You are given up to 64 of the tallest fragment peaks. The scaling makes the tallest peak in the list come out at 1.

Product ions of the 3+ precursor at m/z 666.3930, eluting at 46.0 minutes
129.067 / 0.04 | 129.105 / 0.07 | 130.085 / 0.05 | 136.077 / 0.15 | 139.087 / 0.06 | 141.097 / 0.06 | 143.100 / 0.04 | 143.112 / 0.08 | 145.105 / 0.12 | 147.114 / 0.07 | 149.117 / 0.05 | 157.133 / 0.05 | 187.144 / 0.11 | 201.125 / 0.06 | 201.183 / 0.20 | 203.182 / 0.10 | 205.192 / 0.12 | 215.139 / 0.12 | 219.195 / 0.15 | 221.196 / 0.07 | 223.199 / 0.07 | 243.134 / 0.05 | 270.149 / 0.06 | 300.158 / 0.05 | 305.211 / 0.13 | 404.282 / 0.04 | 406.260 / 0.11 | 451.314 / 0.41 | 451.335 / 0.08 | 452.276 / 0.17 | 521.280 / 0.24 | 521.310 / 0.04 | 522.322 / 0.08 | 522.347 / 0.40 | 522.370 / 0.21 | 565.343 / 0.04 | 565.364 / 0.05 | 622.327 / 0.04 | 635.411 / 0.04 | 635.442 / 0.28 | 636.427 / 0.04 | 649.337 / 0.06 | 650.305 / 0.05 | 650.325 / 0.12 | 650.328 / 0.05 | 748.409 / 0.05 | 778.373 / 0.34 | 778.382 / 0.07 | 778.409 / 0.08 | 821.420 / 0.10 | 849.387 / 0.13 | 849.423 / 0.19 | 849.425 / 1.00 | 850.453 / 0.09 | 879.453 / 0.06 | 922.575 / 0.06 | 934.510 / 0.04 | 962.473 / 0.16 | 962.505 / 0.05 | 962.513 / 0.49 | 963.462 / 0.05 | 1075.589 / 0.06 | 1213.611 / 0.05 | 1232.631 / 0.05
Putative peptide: [+304.2054]-TDEQALLSSILAK[+304.2054], very strong
Mods: an iTRAQ 8-plex tag on the N-terminus and an iTRAQ 8-plex tag on K13 | Calculated monoisotopic mass: 1996.1666 Da | Precursor error: -4.7 ppm | Source protein: Ragulator complex protein LAMTOR1 (LAMTOR1, A0ABI8A7S9) | Precursor neutral mass: 1996.157 Da | Order not shown by the fragments: S8-I10
Assigned peaks: 305.211 is intact tag, 406.260 is b1, 451.314 is y1, 521.280 is b2, 522.347 is y2, 622.327 is a3, 635.442 is y3, 650.328 is b3, 778.382 is b4, 849.425 is b5, 922.575 is y6, 934.510 is a6, 962.513 is b6, 1075.589 is b7, 1232.631 is b9-NH3

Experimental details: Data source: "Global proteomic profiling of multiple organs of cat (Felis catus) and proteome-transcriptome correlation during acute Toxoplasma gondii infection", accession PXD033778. Sample: Felis catus. Experimental condition: time: 7 days post-infection. Enzyme: trypsin. MS instrument: TripleTOF 5600.